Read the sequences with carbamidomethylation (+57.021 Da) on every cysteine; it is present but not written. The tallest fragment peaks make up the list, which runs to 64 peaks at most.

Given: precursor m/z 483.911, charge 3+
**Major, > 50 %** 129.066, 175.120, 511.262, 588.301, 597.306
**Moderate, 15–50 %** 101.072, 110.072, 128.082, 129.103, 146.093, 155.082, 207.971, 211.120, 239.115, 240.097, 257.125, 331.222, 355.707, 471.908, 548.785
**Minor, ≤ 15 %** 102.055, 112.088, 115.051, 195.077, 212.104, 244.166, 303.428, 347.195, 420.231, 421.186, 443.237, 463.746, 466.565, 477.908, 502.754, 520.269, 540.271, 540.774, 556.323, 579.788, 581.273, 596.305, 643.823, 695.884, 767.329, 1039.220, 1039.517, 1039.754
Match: QQPGP[Oxidation]SEHIERR
Reliability: fairly confident
Runners-up: QQP[Oxidation]GPSEHIERR (doubtful)
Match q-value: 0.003
Protein: Vasodilator-stimulated phosphoprotein (VASP, P50552)
Residues: 144-155
Organism: Homo sapiens
Neutral mass: 1448.711 Da
Stretches of unproven order: H8-E10
Peaks accounted for for the first candidate:
ion	m/z
a1	101.072
imm(E)	102.055
imm(H)	110.072
imm(R-NH3)	112.088
int PG	155.082
y1	175.120
b2-H2O	239.115
b2-NH3	240.097
b2	257.125
y2	331.222
y5-NH3 2+	347.195
y5 2+	355.707
y6 2+	420.231
y3-NH3	443.237
y7 2+	463.746
p-H2O 3+	477.908
y8-H2O 2+	511.262
y8 2+	520.269
y9-NH3 2+	540.271
y9-NH3 2+ 13C	540.774
y9 2+	548.785
y4-NH3	556.323
y10-H2O 2+	588.301
y10 2+	597.306

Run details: The material is from Homo sapiens. The study maps ubiquitination sites on the actin polymerase VASP. Myc-tagged human VASP was expressed in HEK293 cells treated with the proteasome inhibitor MG-132, immunoprecipitated, gel-purified and digested with ArgC or trypsin to identify ubiquitinated lysines. Recorded for this sample: strain: HEK293; material: immunoprecipitated Myc-VASP gel band; genotype: overexpression of Myc-tagged human VASP; treatment: MG-132; dose: 10 µM; time: 1 h; extract: Myc immunoprecipitation. Protease for the digest: trypsin. Measured on Q Exactive HF (HCD).